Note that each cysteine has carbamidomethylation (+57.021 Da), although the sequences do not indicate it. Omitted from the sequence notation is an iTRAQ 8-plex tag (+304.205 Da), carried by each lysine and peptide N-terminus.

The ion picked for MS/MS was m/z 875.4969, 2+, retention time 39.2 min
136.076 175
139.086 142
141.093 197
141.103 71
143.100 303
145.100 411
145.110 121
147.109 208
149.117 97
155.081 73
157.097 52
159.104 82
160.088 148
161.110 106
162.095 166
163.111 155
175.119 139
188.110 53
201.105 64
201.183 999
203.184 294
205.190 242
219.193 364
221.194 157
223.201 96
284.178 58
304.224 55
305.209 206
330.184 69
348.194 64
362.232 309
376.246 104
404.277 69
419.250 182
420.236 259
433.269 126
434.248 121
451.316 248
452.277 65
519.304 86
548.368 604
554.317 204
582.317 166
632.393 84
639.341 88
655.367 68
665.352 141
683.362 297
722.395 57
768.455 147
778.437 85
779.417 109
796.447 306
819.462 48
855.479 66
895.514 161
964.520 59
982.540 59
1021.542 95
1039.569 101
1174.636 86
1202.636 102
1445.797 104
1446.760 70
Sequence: GGYTLVSGYPK 99%
Elemental formula: C67[13C]14H128N18[15N]2O22; Protein's organism: Homo sapiens
What each peak is:
136.076	immonium Y
305.209	tag ion
362.232	b1
419.250	b2
451.316	y1
548.368	y2
554.317	a3
582.317	b3
655.367	a4
665.352	b4-H2O
683.362	b4
768.455	y4
778.437	b5-H2O
796.447	b5
855.479	y5
895.514	b6
982.540	b7
1039.569	b8
1174.636	a9
1202.636	b9

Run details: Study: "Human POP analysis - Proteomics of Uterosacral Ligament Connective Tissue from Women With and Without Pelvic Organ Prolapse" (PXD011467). The sample under study is from Homo sapiens. The sample: material: uterosacral ligament connective tissue. Enzymatic digestion was performed using trypsin. Mass spectrometer used: Q Exactive.